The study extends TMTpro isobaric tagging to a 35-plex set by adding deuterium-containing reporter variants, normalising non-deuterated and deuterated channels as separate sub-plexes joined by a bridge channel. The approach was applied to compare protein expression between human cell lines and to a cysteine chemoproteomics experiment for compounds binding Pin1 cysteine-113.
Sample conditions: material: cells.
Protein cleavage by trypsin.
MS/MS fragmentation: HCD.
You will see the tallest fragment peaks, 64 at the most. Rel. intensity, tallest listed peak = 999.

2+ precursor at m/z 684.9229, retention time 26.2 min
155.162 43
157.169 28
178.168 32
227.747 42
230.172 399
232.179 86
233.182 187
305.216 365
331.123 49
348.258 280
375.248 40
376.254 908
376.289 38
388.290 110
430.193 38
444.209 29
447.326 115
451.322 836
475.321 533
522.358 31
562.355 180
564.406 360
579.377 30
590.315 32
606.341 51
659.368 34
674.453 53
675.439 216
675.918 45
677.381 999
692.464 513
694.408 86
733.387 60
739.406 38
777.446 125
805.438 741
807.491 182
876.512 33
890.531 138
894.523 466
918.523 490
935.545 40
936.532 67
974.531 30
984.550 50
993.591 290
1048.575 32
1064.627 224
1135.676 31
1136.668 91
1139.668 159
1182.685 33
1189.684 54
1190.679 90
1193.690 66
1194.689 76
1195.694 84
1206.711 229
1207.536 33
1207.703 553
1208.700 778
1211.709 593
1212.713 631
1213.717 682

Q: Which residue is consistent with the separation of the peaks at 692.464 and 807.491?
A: A residue mass of 115.027, that of aspartate (D), matches the observed gap of 115.027.

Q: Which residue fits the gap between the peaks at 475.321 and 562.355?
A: The gap amounts to 87.034; the matching residue is serine (S) at residue mass 87.032.

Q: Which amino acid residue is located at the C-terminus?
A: Lysine (K).

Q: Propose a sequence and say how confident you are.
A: [+304.2071]-AVSDQLK[+304.2071] (0.99)

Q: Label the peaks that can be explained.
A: y(1) at 451.322 | y(2) at 564.406 | y(3) at 692.464 | y(4) at 807.491 | y(5) at 894.523 | y(6) at 993.591 | b(1) at 376.254 | b(2) at 475.321 | b(3) at 562.355 | b(4) at 677.381 | b(5) at 805.438 | b(6) at 918.523 | y(3)-H2O at 674.453 | y(3)-NH3 at 675.439 | y(5)-H2O at 876.512 | b(4)-H2O at 659.368 | a(1) at 348.258 | a(2) at 447.326 | a(5) at 777.446 | a(6) at 890.531 | prec-H2O 2+ at 675.918 | int SDQ at 331.123 | int VSDQ at 430.193 | int SDQL at 444.209 | cleaved tag at 305.216

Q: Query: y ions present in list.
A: y1, y2, y3, y4, y5 and y6.

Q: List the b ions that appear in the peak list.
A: b1, b2, b3, b4, b5 and b6.